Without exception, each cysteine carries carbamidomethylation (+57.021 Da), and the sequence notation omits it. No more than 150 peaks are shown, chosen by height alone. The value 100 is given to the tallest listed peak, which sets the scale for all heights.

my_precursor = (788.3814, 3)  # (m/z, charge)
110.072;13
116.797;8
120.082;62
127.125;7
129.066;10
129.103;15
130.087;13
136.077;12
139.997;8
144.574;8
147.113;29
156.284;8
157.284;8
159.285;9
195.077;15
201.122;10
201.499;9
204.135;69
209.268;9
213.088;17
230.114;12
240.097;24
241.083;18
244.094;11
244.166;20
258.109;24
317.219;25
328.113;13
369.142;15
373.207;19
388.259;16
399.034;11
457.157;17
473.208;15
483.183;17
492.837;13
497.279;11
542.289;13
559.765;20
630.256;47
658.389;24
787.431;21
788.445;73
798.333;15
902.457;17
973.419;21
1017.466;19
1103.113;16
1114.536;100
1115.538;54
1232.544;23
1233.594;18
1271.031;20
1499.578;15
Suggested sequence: QEQNFADRFLPDDEAAQALGK
How sure: fairly confident, 90%
Modified residues: none
Formula: C102H155N29O36
Calculated monoisotopic mass: 2362.1190 Da
Precursor error: +1.4 ppm
Intensity explained: 55%
Species: Homo sapiens
Order not shown by the fragments: Q1-E2, Q3-L10, P11-D12, D13-E14, A15-Q17
What each peak is:
120.082 imm. F
129.103 y1-H2O
130.087 y1-NH3
147.113 y1
204.135 y2
213.088 int. PD
230.114 a2
240.097 b2-H2O
241.083 b2-NH3
258.109 b2
317.219 y3
328.113 int. PDD
369.142 b3-NH3
388.259 y4
457.157 int. PDDE
483.183 b4-NH3
630.256 b5-NH3
658.389 y7
902.457 y9
1114.536 y11
1115.538 y11 isotope

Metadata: In terms of species, the sample is from Homo sapiens. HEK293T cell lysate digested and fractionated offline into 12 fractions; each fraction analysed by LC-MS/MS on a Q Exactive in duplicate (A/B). Experimental condition: strain: HEK293T; material: cells; method: Q Exactive, data-dependent MS/MS. Protein digestion was performed with trypsin. Ion dissociation was performed by HCD.